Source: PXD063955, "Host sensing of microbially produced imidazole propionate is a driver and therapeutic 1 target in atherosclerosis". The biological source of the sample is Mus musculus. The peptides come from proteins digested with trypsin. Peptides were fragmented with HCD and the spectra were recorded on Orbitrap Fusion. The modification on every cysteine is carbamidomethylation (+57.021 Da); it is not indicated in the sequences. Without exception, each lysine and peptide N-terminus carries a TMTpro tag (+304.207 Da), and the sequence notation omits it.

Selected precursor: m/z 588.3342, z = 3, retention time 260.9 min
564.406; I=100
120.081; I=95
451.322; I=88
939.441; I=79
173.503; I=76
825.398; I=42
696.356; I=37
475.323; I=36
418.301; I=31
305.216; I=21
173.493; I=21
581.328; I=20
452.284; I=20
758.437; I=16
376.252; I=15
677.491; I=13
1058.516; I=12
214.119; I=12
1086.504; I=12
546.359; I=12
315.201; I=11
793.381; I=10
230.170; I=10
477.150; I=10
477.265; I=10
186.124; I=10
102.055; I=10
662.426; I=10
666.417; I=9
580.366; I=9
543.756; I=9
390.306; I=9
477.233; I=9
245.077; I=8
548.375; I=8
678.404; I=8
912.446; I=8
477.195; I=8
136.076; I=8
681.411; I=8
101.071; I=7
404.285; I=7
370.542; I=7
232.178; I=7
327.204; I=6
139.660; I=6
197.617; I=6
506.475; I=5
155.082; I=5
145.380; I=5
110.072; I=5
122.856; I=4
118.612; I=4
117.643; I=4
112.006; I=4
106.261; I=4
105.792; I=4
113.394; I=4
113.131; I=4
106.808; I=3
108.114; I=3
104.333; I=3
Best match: FEDENFILK (0.99)
Modified residues: only the fixed ones | Formula: C70[13C]14H129N13[15N]4O23 | Precursor mass error: +0.5 ppm | Share of listed intensity explained: 53% | Bond coverage: 8 of 8 | Protein match: Peptidyl-prolyl cis-trans isomerase A (Ppia, P17742) | Residues: 83-91 | Species: Mus musculus
What each peak is: y1+ +K at 451.322, y2+ +L at 564.406, y3+ +I at 677.491, b1+ +F at 452.284, b2+ +E at 581.328, b3+ +D at 696.356, b4+ +E at 825.398, b5+ +N at 939.441, b6+ +F at 1086.504, a6+ at 1058.516, int(ED) at 245.077, E immonium at 102.055, F immonium at 120.081, intact tag at 305.216